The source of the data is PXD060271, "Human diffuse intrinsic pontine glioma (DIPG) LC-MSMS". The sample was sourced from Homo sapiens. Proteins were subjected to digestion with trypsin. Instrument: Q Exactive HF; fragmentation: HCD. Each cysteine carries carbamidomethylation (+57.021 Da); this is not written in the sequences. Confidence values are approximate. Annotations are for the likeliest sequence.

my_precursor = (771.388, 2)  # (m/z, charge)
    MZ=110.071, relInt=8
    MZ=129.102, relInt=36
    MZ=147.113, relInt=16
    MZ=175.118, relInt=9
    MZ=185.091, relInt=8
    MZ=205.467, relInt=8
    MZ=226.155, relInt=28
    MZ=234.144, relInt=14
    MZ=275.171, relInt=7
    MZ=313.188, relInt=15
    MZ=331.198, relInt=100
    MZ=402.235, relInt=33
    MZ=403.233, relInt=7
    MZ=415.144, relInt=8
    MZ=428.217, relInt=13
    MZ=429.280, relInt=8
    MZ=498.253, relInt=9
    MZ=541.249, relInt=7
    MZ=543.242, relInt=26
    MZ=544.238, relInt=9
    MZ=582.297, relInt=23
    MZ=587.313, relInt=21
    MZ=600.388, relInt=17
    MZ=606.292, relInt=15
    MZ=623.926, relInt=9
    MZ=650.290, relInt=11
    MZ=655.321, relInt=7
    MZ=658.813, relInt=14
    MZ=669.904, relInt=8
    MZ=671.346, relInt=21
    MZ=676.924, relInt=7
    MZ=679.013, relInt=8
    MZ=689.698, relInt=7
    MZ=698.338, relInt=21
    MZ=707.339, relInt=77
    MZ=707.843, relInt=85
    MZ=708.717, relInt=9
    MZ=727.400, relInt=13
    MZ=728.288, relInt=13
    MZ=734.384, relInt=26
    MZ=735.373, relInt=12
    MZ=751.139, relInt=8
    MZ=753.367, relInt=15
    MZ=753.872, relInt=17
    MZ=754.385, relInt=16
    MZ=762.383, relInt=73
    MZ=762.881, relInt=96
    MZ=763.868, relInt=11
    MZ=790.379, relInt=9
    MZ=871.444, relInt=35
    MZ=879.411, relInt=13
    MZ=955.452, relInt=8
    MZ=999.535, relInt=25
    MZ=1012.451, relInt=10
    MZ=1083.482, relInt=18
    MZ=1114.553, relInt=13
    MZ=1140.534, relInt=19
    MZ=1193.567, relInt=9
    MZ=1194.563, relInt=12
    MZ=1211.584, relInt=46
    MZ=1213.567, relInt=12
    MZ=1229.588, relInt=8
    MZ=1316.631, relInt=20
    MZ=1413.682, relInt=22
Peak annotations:
147.113 → y1+
234.144 → y2+
331.198 → y3+
402.235 → y4+
587.313 → y6+
734.384 → y7+
871.444 → y8+
999.535 → y9+
1114.553 → y10+
1229.588 → y11+
1316.631 → y12+
658.813 → y12++
1413.682 → y13+
707.339 → y13++
226.155 → b2+
313.188 → b3+
428.217 → b4+
543.242 → b5+
671.346 → b6+
955.452 → b8+
1140.534 → b10+
1211.584 → b11+
606.292 → b11++
698.338 → b13++
129.102 → y1-H2O+
790.379 → b7-H2O+
1193.567 → b11-H2O+
1194.563 → b11-NH3+
762.383 → precursor-H2O++
762.881 → precursor-NH3++
185.091 → int(PS)
415.144 → int(PSDD)
110.071 → immonium H
707.843 → y13++ iso1
Putative IDs: {"KPSDDKHFGQAPSK": "near certain"}
Formula: C67H104N20O22
Theoretical neutral mass: 1540.7634 Da
Intensity explained: 75%
Cleavages seen: 12 of 13
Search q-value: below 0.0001
Species: Homo sapiens
Stretches of unproven order: G9-Q10